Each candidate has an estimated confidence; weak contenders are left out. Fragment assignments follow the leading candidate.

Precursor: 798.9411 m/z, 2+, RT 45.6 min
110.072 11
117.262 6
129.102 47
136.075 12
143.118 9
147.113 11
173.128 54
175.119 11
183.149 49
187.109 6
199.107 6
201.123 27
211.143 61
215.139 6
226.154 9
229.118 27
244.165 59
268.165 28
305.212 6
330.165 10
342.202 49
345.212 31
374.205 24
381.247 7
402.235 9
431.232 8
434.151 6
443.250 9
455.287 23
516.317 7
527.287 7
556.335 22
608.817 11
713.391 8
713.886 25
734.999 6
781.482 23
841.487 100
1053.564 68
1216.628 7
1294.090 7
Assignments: y1+ 147.113; y4+ 402.235; y8+ 841.487; y10+ 1053.564; y10++ 527.287; y11+ 1216.628; y11++ 608.817; y13++ 713.886; b3+ 268.165; b4+ 381.247; y1-H2O+ 129.102; a2+ 143.118; int. PLY 374.205; Y immonium 136.075
Best candidate: GLPLYPDPSRVPGTK (confidence 98%)
Calculated mass: 1595.8671 Da
Matched intensity: 40%
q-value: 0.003
From protein: Uncharacterized protein FLJ45252 (Q6ZSR9)
Location: 5-19
Protein's organism: Homo sapiens

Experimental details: Sample species: Homo sapiens. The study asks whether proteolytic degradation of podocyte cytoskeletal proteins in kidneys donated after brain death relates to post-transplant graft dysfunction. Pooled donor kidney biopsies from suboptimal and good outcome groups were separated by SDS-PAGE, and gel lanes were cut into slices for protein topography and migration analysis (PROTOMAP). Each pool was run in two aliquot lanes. Recorded for this sample: run type: fraction series; material: kidney cortex biopsy, pooled; fraction: gel slice 06. Proteins were digested with trypsin. Acquisition instrument: Q Exactive HF.